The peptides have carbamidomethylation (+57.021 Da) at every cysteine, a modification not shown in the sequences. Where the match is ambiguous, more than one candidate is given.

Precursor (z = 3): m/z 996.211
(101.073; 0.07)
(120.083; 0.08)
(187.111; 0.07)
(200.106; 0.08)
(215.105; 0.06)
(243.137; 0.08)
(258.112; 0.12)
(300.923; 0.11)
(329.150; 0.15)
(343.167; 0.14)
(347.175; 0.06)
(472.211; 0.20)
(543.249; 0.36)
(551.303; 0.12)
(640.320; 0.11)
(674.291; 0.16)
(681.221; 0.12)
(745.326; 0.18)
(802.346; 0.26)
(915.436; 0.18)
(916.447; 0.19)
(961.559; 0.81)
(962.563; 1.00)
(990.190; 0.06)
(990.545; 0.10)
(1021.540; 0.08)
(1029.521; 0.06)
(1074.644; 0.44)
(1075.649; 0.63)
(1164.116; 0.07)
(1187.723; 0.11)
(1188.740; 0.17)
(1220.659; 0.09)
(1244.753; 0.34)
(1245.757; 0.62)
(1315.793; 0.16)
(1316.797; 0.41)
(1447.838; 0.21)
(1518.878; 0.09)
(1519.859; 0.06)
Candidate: QAFSIITALPIHIENDANLATIGYCLK (good)
Modified residues: only the fixed ones
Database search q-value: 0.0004
Organism: Brochothrix thermosphacta
Assigned peaks:
y(16)^2+	916.447
y(5)	640.320
precursor-NH3^3+	990.545
y(22)^2+	1220.659
y(18)^2+	1021.540
b(2)	200.106
Imm-F	120.083
y(21)^2+	1164.116
a(1)	101.073
precursor-H2O^3+	990.190
b(3)	347.175
Looks chimeric with: DVQEAMAGIIPLTVTQFR (2+), giving b(2) 215.105, b(3) 343.167, b(4) 472.211, b(5) 543.249, b(6) 674.291, b(7) 745.326, b(8) 802.346, b(9) 915.436, y(8) 961.559, y(9) 1074.644, y(10) 1187.723, y(11) 1244.753, y(12) 1315.793

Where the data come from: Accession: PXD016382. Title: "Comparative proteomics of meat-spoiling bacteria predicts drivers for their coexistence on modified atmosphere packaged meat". Sample conditions: material: bacterial cells; medium: meat simulation medium; time: exponential growth phase. Proteins were digested with trypsin. Acquired on Q Exactive HF-X with HCD.